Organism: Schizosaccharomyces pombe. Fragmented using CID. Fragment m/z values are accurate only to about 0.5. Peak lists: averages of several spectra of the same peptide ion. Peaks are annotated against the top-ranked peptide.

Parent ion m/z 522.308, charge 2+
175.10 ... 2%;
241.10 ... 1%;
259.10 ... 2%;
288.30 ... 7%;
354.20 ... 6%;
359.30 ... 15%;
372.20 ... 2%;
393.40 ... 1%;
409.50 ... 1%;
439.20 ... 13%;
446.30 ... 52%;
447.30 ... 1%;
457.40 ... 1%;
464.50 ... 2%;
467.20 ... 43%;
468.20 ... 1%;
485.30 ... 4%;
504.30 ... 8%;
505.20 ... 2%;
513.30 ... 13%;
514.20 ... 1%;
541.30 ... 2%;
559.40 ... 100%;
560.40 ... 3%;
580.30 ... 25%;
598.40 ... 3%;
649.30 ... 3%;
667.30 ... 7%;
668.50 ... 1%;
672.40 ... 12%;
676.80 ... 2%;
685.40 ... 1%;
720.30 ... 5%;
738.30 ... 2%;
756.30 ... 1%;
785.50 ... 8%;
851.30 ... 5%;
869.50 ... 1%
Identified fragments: 175.10 is y1, 288.30 is y2, 354.20 is b3-H2O, 359.30 is y3, 372.20 is b3, 446.30 is y4, 447.30 is y4 13C, 467.20 is b4-H2O, 468.20 is b4-H2O 13C, 485.30 is b4, 513.30 is precursor-H2O++, 559.40 is y5, 560.40 is y5 13C, 580.30 is b5-H2O, 598.40 is b5, 667.30 is b6-H2O, 672.40 is y6, 685.40 is b6, 738.30 is b7-H2O, 785.50 is y7, 869.50 is b8
Best hit: EELILSALR (very strong)
Formula: C46H82N12O15
Intensity explained: 86%
Bonds covered: 7 of 8